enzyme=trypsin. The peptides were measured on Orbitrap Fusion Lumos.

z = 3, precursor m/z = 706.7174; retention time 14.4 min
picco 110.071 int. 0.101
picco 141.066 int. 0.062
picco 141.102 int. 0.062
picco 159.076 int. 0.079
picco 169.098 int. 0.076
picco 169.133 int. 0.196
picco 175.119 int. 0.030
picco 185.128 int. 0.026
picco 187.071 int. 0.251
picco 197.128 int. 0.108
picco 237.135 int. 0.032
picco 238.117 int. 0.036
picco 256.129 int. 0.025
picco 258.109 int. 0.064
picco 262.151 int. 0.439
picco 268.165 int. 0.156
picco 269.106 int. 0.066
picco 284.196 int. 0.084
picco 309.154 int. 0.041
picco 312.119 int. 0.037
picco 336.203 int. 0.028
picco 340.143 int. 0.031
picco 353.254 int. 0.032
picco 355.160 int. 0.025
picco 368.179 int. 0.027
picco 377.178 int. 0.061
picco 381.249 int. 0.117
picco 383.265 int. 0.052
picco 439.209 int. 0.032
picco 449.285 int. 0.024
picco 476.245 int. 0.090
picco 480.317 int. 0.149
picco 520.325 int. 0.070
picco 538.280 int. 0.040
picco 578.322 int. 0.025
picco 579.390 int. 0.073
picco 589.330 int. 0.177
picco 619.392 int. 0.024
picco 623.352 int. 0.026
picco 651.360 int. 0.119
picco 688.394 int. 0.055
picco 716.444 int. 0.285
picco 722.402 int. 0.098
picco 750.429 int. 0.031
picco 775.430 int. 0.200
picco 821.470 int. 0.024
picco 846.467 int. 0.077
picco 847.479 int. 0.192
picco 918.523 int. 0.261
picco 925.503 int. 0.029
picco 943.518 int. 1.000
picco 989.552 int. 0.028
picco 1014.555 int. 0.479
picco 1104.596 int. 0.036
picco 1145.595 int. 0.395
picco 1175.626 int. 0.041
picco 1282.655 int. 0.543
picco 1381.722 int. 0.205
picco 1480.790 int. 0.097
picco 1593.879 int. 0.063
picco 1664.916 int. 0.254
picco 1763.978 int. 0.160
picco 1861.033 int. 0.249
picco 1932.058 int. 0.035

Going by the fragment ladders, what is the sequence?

The precursor, m/z 706.7174 with charge state 3+, has neutral mass 2117.130 Da.

The y series is read from the C-terminus and starts from water plus a proton (19.018):
y1 175.119: +156.101 = R
y2 262.151: +87.032 = S
y3 377.178: +115.027 = D
y4 476.245: +99.067 = V
y5 589.330: +113.085 = L/I
y6 688.394: +99.064 = V
y7 775.430: +87.036 = S
y8 846.467: +71.037 = A
y9 943.518: +97.051 = P
y10 1014.555: +71.037 = A
y11 1145.595: +131.040 = M
y12 1282.655: +137.060 = H
y13 1381.722: +99.067 = V
y14 1480.790: +99.068 = V
y15 1593.879: +113.089 = L/I
y16 1664.916: +71.037 = A
y17 1763.978: +99.062 = V
y18 1861.033: +97.055 = P
y19 1932.058: +71.025 = A
From the final y ion to the whole peptide (MH+): 186.08 = maybe W, or A + D, or E + G; order not shown

From a start of one proton (1.007), the b ions read from the N-terminal end:
b 187.071: +186.064 = maybe W, or A + D, or E + G; order not shown
b 258.109: +71.038 = A
b 355.160: +97.051 = P
b 1175.626: +820.466 = a gap (residues unknown)

Partial sequence: <186.064>APVALVVHMAPASVLVDSR. Any L could be I.

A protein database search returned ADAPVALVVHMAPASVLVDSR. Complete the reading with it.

AD accounts for the 186.064 gap (calc. 186.064).
Total: 2117.130 Da calculated, 2117.130 Da from the precursor.

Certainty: 99%
Peaks accounted for: y9 (943.518); y12 (1282.655); y10 (1014.555); y2 (262.151); y11 (1145.595); y16 (1664.916); b2 (187.071); y18 (1861.033); y13 (1381.722); y7 (775.430); internal-PV-CO (169.133); y5 (589.330); y17 (1763.978); internal-APV (268.165); internal-PVALV (480.317); internal-PVAL (381.249); internal-PV (197.128); imm(H) (110.071); y14 (1480.790); y4 (476.245); internal-VAL (284.196); a2 (159.076); y8 (846.467); internal-AP (169.098); internal-HM (269.106); b3 (258.109); y15 (1593.879); internal-AP-CO (141.102); y3 (377.178); y6 (688.394); internal-VALV (383.265); b12 (1175.626); internal-PAS-H2O (238.117); y19 (1932.058); internal-VHMA (439.209); internal-VH (237.135); internal-HMA (340.143); y1 (175.119); y9-H2O (925.503); internal-VVH (336.203); internal-AL (185.128); internal-PAS (256.129); b4 (355.160); internal-LVVH (449.285)